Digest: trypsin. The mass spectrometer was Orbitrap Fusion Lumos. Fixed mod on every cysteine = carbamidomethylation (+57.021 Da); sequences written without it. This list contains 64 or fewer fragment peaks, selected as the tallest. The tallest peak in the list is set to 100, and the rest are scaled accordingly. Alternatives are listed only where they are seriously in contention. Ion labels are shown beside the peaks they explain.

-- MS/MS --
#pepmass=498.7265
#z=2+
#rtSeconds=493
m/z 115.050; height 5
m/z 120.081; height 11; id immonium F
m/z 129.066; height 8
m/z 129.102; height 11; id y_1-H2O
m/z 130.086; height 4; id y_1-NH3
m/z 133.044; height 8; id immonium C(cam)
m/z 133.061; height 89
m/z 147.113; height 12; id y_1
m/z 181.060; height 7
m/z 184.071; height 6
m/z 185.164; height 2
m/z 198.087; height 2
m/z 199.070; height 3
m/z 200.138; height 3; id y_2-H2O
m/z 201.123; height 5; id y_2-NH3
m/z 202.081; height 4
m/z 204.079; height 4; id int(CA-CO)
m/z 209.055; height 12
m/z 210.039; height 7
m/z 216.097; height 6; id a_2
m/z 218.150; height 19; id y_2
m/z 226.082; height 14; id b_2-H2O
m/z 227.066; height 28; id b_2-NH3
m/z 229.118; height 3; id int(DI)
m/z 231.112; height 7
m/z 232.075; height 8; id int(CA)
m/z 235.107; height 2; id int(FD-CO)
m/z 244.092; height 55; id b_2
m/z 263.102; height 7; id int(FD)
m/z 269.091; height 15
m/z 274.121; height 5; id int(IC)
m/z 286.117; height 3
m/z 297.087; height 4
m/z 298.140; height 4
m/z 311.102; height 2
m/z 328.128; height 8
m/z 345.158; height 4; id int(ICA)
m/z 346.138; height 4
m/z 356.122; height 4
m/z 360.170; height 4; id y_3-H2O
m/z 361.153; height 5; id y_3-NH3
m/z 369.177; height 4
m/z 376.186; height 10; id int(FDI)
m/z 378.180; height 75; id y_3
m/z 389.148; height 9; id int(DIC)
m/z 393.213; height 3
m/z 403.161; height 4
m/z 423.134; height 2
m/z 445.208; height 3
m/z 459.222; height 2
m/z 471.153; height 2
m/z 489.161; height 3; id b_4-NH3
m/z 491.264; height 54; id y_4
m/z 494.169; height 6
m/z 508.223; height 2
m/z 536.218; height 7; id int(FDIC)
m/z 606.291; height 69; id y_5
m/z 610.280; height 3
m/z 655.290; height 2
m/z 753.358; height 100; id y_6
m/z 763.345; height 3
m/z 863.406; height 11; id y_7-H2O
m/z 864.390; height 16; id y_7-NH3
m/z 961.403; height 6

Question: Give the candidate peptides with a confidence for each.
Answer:
* DQFDICAK | confident, 99%

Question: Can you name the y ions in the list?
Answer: y1, y2, y3, y4, y5 and y6.

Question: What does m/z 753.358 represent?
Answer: m/z 753.358 is identified as y_6, representing the last 6 residues (FDICAK), charge 1+.

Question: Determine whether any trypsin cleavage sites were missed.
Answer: Zero.